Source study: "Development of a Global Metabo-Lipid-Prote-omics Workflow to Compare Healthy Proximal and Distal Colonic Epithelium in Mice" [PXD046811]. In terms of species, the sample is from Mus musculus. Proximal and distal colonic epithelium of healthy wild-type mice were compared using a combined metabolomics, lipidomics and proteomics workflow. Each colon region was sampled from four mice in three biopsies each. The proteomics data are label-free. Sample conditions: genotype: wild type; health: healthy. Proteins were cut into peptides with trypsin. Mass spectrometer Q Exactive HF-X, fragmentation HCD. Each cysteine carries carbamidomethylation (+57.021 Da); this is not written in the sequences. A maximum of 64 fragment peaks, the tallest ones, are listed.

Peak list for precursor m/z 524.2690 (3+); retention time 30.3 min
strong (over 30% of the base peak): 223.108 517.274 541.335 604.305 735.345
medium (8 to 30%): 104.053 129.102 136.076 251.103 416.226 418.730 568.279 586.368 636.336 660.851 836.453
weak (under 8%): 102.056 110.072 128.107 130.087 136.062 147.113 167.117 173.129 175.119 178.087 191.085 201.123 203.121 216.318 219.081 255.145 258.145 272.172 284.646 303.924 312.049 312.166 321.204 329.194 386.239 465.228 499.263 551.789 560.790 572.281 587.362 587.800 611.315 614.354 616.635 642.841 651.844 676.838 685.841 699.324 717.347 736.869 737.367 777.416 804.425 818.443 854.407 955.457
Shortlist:
  VTQ(+0.98)KSYKMSTSGPR - 35%
Labelled peaks: internal SY-CO 223.108 | y6 604.305 | y5 517.274 | y7 735.345 | M immonium 104.053 | y4 416.226 | b7 836.453 | b7^2 418.730 | Y immonium 136.076 | internal SY 251.103 | y3 329.194 | a2 173.129 | b7-H2O 818.443 | b2 201.123 | y2 272.172 | y1 175.119 | y2-NH3 255.145 | y3-NH3 312.166 | y12-H2O^2 676.838 | internal MS 219.081 | y12^2 685.841 | internal Q(+0.98)K 258.145 | y5-H2O 499.263 | internal MS-CO 191.085